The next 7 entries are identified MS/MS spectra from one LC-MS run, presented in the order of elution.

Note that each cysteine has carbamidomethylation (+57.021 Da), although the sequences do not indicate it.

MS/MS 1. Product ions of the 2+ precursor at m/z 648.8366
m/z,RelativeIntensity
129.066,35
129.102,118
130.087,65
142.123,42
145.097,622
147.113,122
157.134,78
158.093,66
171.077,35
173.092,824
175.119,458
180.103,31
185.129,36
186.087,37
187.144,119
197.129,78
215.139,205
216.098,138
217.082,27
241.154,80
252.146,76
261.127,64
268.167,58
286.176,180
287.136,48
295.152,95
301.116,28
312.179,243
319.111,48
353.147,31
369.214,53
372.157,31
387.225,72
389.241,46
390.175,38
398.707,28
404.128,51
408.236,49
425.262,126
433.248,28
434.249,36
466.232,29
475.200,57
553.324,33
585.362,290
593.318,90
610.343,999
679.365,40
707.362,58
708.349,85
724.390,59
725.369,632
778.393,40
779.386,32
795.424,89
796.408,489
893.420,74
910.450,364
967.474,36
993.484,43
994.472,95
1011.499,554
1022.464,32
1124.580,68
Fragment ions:
m/z 145.097: a2
m/z 157.134: internal-AI-CO
m/z 158.093: y1-NH3
m/z 173.092: b2
m/z 175.119: y1
m/z 185.129: internal-AI
m/z 186.087: internal-NA
m/z 187.144: internal-IT-CO
m/z 197.129: internal-IT-H2O
m/z 215.139: internal-IT
m/z 216.098: internal-TN
m/z 268.167: b3-H2O
m/z 286.176: b3
m/z 287.136: internal-TNA
m/z 295.152: y2-NH3
m/z 301.116: internal-NAN[Deamidated]
m/z 312.179: y2
m/z 369.214: b4-H2O
m/z 387.225: b4
m/z 398.707: y7(2+)
m/z 408.236: y3-NH3
m/z 425.262: y3
m/z 553.324: y4
m/z 593.318: y5-NH3
m/z 610.343: y5
m/z 708.349: y6-NH3
m/z 725.369: y6
m/z 779.386: y7-NH3
m/z 796.408: y7
m/z 893.420: y8-NH3
m/z 910.450: y8
m/z 993.484: y9-H2O
m/z 994.472: y9-NH3
m/z 1011.499: y9
m/z 1124.580: y10
Assignment: TAITNAN[Deamidated]GQIHR - high

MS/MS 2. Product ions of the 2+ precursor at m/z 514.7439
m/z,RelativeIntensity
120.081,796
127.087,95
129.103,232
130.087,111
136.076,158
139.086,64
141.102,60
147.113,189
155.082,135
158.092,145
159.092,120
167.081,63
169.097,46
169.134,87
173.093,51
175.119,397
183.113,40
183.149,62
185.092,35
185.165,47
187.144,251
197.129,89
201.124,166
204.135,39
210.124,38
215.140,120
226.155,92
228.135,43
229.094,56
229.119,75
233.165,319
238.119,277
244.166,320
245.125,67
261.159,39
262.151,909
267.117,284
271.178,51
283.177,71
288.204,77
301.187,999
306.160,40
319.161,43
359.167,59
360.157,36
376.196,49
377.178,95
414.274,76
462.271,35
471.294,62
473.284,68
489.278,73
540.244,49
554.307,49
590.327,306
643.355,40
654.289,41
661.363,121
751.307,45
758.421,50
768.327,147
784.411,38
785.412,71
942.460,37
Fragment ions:
m/z 120.081: Imm-F
m/z 136.076: Imm-Y
m/z 158.092: y1-NH3
m/z 175.119: y1
m/z 233.165: a2
m/z 245.125: y2-NH3
m/z 261.159: b2
m/z 262.151: y2
m/z 359.167: y3-H2O
m/z 360.157: y3-NH3
m/z 377.178: y3
m/z 540.244: y4
m/z 654.289: y5
m/z 751.307: y6-NH3
m/z 768.327: y6
Assignment: FINNYN[Deamidated]SR - fairly high

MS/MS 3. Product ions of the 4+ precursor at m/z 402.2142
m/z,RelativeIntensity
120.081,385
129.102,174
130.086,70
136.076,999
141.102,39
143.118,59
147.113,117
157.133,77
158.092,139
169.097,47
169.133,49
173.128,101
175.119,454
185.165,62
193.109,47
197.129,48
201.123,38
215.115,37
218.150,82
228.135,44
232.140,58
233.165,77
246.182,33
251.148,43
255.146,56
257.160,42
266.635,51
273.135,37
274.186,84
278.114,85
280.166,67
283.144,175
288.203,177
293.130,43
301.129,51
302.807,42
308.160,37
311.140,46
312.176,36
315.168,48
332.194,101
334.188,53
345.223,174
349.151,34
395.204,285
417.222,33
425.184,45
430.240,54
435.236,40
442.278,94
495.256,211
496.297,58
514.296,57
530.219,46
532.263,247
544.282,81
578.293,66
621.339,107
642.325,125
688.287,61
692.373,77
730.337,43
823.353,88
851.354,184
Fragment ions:
m/z 158.092: y1-NH3
m/z 169.133: a2
m/z 175.119: y1
m/z 197.129: b2
m/z 257.160: y2-NH3
m/z 274.186: y2
m/z 315.168: y8(3+)
m/z 334.188: b3
m/z 345.223: y3
m/z 395.204: internal-GHTV
m/z 417.222: b4-H2O
m/z 435.236: b4
m/z 442.278: y4
m/z 530.219: internal-ERED
m/z 532.263: b9(2+)
Assignment: [Delta:H(2)C(2)]-IGHTVEREDTPAVR - fairly high

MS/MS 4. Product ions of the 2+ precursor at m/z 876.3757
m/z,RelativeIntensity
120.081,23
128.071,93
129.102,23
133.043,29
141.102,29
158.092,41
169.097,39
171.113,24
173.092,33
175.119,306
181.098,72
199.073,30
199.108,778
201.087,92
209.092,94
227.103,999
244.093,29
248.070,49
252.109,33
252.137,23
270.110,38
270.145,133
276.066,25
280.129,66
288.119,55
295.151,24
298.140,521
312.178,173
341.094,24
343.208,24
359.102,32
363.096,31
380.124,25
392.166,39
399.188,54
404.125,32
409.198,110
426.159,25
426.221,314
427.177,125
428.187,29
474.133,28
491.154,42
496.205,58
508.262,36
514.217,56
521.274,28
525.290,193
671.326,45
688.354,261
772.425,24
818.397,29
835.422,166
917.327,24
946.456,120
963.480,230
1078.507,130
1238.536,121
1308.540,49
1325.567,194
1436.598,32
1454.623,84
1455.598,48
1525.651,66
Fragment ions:
m/z 120.081: Imm-F
m/z 128.071: a1
m/z 133.043: Imm-C(cam)
m/z 158.092: y1-NH3
m/z 173.092: internal-AE-CO
m/z 175.119: y1
m/z 199.108: a2
m/z 201.087: internal-AE
m/z 209.092: b2-H2O
m/z 227.103: b2
m/z 244.093: internal-DQ
m/z 248.070: internal-SC
m/z 252.109: internal-NH
m/z 270.110: internal-AES-H2O
m/z 270.145: a3
m/z 276.066: internal-CD
m/z 280.129: b3-H2O
m/z 288.119: internal-AES
m/z 295.151: y2-NH3
m/z 298.140: b3
m/z 312.178: y2
m/z 363.096: internal-SCD
m/z 404.125: internal-CDQ
m/z 409.198: y3-NH3
m/z 426.221: y3
m/z 491.154: internal-SCDQ
m/z 496.205: b5-H2O
m/z 508.262: y4-NH3
m/z 514.217: b5
m/z 525.290: y4
m/z 671.326: y5-NH3
m/z 688.354: y5
m/z 818.397: y6-NH3
m/z 835.422: y6
m/z 917.327: b8
m/z 946.456: y7-NH3
m/z 963.480: y7
m/z 1078.507: y8
m/z 1238.536: y9
m/z 1325.567: y10
m/z 1436.598: y11-H2O
m/z 1454.623: y11
m/z 1525.651: y12
Assignment: [Delta:H(2)C(2)]-EAAESCDQFYVNHR - fairly high

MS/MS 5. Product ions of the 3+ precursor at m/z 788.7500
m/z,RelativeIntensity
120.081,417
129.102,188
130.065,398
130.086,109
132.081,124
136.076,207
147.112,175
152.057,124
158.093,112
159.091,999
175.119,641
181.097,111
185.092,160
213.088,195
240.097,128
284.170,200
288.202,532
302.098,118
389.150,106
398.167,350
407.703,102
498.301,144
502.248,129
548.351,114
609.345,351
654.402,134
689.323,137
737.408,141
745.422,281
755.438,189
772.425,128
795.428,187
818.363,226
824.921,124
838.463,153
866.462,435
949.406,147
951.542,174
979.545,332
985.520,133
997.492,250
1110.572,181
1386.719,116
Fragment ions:
m/z 129.102: y1-H2O
m/z 130.086: y1-NH3
m/z 147.112: y1
m/z 159.091: Imm-W
m/z 284.170: y2
m/z 302.098: internal-N[Deamidated]GE
m/z 498.301: y4
m/z 609.345: b6
m/z 755.438: y7
m/z 795.428: b7
m/z 838.463: a8
m/z 866.462: b8
m/z 979.545: b9
m/z 985.520: y9
Assignment: GRAPINWAIVN[Deamidated]GETETGVTLHK - fairly high

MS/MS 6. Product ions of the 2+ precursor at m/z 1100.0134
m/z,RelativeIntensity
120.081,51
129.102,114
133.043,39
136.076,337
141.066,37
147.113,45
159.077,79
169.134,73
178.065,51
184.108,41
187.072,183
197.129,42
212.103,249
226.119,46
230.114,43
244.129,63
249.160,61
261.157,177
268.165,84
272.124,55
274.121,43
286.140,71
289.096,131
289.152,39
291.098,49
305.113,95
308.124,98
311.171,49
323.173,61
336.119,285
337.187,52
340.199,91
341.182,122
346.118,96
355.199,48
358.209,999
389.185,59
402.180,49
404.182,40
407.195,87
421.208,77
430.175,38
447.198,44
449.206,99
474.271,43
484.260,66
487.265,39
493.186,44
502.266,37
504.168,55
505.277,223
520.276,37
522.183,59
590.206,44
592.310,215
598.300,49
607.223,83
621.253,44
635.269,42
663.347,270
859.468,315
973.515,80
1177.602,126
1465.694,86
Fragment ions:
m/z 120.081: Imm-F
m/z 129.102: y1-H2O
m/z 133.043: Imm-C(cam)
m/z 136.076: Imm-Y
m/z 147.113: y1
m/z 159.077: a2
m/z 169.134: internal-PV-CO
m/z 184.108: internal-NP-CO
m/z 187.072: b2
m/z 197.129: internal-PV
m/z 212.103: internal-NP
m/z 244.129: y2-NH3
m/z 261.157: y2
m/z 268.165: internal-PVA
m/z 272.124: internal-VN[Deamidated]G
m/z 274.121: internal-IC
m/z 286.140: b3
m/z 289.096: internal-CQ
m/z 311.171: internal-NPV
m/z 336.119: internal-N[Deamidated]GY
m/z 340.199: y3-H2O
m/z 341.182: y3-NH3
m/z 346.118: internal-CQG
m/z 355.199: internal-PVAS
m/z 358.209: y3
m/z 402.180: internal-ICQ
m/z 447.198: internal-QGFN
m/z 449.206: internal-N[Deamidated]GYI
m/z 487.265: y4-H2O
m/z 493.186: internal-CQGF
m/z 502.266: internal-PVASF
m/z 505.277: y4
m/z 592.310: y5
m/z 621.253: b6
m/z 663.347: y6
m/z 859.468: y8
m/z 973.515: y9
m/z 1177.602: y11
m/z 1465.694: y13
Assignment: GEVN[Deamidated]GYICQGFNPVASFPNK - high

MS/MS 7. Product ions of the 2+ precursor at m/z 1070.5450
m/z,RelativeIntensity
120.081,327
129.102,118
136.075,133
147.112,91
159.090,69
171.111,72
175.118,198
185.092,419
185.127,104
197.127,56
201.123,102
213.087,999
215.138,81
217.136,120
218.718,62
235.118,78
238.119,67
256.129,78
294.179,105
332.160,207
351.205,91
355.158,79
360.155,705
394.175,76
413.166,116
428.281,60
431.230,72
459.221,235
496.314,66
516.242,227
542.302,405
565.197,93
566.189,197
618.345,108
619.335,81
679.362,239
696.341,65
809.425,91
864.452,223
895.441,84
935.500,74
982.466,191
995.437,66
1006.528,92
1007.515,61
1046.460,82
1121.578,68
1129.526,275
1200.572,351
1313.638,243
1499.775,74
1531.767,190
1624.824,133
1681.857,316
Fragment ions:
m/z 120.081: Imm-F
m/z 175.118: y1
m/z 185.092: a2
m/z 185.127: internal-IA
m/z 197.127: internal-TL-H2O
m/z 213.087: b2
m/z 215.138: internal-TL
m/z 235.118: internal-HP
m/z 238.119: internal-GPT-H2O
m/z 256.129: internal-GPT
m/z 332.160: a3
m/z 360.155: b3
m/z 431.230: a4
m/z 459.221: b4
m/z 496.314: internal-PTLIA
m/z 516.242: b5
m/z 542.302: y6
m/z 679.362: y7
m/z 696.341: b7-H2O
m/z 809.425: b8-H2O
m/z 895.441: y9
m/z 982.466: y10
m/z 1129.526: y11
m/z 1200.572: y12
m/z 1313.638: y13
m/z 1624.824: y16
m/z 1681.857: y17
Assignment: [Delta:H(2)C(2)]-DAFVGPTLIAFSSEHPGAAAR - fairly high

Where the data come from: Organisms in this study: Candida albicans and Proteus mirabilis HI4320. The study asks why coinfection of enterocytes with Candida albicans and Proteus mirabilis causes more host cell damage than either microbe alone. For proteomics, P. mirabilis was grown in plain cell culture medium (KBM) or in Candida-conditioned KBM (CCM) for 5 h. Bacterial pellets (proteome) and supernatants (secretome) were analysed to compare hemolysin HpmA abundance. Experimental condition: strain: HI4320; medium: KBM cell culture medium; treatment: none (unconditioned medium); time: 5 h. Peptides were generated by digestion with trypsin. Mass spectrometer: Q Exactive HF.